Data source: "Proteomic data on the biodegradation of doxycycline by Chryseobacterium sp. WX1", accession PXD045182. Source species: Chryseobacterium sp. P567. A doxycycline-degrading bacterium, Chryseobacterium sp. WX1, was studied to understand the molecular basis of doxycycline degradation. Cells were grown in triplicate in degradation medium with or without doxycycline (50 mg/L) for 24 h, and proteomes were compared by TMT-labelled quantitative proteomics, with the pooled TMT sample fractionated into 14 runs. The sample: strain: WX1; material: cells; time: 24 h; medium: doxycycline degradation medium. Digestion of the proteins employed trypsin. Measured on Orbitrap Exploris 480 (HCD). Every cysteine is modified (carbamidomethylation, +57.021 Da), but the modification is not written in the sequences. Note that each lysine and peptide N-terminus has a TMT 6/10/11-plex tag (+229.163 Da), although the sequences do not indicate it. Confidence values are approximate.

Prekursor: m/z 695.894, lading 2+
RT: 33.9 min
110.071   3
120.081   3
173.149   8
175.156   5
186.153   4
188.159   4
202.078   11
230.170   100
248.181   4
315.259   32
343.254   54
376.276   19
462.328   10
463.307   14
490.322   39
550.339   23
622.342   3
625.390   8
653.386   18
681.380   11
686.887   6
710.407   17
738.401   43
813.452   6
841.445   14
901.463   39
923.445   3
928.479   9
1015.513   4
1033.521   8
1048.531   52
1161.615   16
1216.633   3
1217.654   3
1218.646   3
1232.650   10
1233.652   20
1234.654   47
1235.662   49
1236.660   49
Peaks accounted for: 120.081 Imm-F, 230.170 tag ion, 315.259 a1, 343.254 b1, 376.276 y1, 462.328 a2, 463.307 y2, 490.322 b2, 550.339 y3, 625.390 a3, 653.386 b3, 681.380 y4, 686.887 p-H2O++, 710.407 b4, 738.401 y5, 813.452 a5, 841.445 b5, 901.463 y6, 928.479 b6, 1015.513 b7, 1048.531 y7
Top candidate: LFYGMSSK
Confidence: very high, 99%
Formula: C59[13C]8H105N11[15N]2O16S; Calculated monoisotopic mass: 1389.7732 Da; Intensity explained: 67%; Bond coverage: 7 of 7; Order not shown by the fragments: none